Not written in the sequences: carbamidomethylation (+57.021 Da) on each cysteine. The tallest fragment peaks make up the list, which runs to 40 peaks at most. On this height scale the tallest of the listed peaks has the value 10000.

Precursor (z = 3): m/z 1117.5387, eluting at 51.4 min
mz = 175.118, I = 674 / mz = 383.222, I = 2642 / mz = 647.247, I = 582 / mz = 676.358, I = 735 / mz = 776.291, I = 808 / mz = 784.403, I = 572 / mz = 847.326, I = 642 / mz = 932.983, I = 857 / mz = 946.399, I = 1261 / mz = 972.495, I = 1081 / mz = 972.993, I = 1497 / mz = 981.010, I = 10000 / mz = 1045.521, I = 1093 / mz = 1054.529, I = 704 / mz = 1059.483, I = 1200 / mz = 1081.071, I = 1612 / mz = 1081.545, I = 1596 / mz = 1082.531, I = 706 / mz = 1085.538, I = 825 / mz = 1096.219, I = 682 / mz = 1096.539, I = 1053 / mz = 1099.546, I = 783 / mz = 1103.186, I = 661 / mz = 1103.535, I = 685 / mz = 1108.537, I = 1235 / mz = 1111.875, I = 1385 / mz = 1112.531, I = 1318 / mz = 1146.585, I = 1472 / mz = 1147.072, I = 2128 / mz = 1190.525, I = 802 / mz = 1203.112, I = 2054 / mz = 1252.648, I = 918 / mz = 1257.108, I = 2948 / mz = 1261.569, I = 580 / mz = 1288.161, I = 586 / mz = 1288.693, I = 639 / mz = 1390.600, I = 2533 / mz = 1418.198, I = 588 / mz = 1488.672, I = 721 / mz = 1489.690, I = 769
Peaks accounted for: 175.12 = y1, 383.22 = y6++, 647.25 = b5, 776.29 = b6, 847.33 = b7, 946.40 = b8, 972.50 = y17-NH3++, 972.99 = y17-NH3++ 13C, 981.01 = y17++, 1045.52 = y18++, 1059.48 = b9, 1111.88 = precursor-NH3+++, 1146.59 = y20++, 1190.53 = b10, 1203.11 = y21++, 1252.65 = y22++, 1261.57 = b11, 1288.16 = y23++, 1390.60 = b12
Call: PPCYEEAVLMAEPPPPYSEVLTDTRGLYR (fairly high)
Mods: only the fixed ones | Chemical formula: C150H228N36O47S2 | Precursor error: -1.7 ppm | Explained intensity: 59% | Observed mass: 3349.594 Da

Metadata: Recorded for this sample: run type: standard. The method of fragmentation was HCD. No biological sample was used; the peptides were synthesised.